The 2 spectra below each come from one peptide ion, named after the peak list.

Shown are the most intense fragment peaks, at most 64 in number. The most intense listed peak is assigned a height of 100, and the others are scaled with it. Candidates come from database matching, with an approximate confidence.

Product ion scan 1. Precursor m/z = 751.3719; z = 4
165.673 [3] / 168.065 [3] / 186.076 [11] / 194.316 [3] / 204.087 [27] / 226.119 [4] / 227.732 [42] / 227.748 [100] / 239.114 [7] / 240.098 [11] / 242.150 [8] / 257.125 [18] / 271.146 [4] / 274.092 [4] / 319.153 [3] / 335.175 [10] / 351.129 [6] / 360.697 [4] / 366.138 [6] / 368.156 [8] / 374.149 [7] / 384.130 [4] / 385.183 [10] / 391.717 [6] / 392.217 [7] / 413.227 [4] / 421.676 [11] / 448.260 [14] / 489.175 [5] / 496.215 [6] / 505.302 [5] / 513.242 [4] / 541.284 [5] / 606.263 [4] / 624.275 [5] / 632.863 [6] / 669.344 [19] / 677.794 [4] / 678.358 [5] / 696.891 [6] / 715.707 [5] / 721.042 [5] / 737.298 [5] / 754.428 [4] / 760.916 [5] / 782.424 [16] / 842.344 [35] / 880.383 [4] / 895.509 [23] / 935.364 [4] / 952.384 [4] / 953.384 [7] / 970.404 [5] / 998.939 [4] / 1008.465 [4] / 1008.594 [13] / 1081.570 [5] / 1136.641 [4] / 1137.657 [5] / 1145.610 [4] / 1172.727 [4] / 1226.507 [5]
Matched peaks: b4^2 = 271.146, b5^2 = 335.175, y3 = 374.149, internal N[Deamidated]HM = 384.130, internal QQQ = 385.183, b6^2 = 391.717, b3 = 413.227, y7^2 = 421.676, b7^2 = 448.260, y4 = 489.175, internal QQQQ = 513.242, b4 = 541.284, internal PQQN[Deamidated]H = 606.263, b10^2 = 632.863, b5 = 669.344, y11^2 = 677.794, b11^2 = 696.891, internal PQQN[Deamidated]HM = 737.298, a6 = 754.428, b12^2 = 760.916, b6 = 782.424, y7 = 842.344, b7 = 895.509, y8-H2O = 952.384, y8-NH3 = 953.384, y8 = 970.404, b8 = 1008.594
First choice: RQQQQLLIQQQQQQQQQPQQN[Deamidated]HMS
Assignment confidence: fairly confident, 95%
Mods: deamidation on N21
Precursor error: +1.6 ppm
Measured neutral mass: 3001.458 Da

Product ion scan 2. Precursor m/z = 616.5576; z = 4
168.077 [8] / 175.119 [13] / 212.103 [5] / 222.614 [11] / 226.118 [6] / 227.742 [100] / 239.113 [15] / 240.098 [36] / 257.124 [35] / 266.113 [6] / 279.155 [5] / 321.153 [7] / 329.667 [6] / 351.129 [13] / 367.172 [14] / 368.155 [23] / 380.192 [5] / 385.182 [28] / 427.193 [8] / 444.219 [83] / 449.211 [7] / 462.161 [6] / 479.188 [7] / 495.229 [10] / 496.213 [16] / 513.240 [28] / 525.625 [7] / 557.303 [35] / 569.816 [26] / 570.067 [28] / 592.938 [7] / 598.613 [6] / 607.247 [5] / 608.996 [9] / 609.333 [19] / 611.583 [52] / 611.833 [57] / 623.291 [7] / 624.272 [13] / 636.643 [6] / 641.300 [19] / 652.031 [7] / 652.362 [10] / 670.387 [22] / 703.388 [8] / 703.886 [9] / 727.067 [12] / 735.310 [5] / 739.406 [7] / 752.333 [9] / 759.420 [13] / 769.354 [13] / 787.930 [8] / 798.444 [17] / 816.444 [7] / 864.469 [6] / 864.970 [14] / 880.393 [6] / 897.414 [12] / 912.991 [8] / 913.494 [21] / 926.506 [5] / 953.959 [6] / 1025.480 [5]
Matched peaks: y1 = 175.119, y4^2 = 222.614, b2-H2O = 239.113, b2-NH3 = 240.098, b2 = 257.124, y5^2 = 279.155, b3-H2O = 367.172, b3-NH3 = 368.155, b3 = 385.182, y4-NH3 = 427.193, y4 = 444.219, b4-H2O = 495.229, b4-NH3 = 496.213, b4 = 513.240, y5 = 557.303, b5-H2O = 623.291, b5-NH3 = 624.272, b5 = 641.300, y6 = 670.387, b6-NH3 = 752.333, b6 = 769.354, y7 = 798.444, b7-NH3 = 880.393, b7 = 897.414, y8 = 926.506, b8 = 1025.480
First choice: QQQQQQQQQQQQQQILPGDR
Assignment confidence: confident, 99%
Mods: none
Precursor error: +0.1 ppm
Measured neutral mass: 2462.201 Da
Termini: one end was not made by the enzyme

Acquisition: Proteins were cut into peptides with trypsin. Fragmentation method: HCD.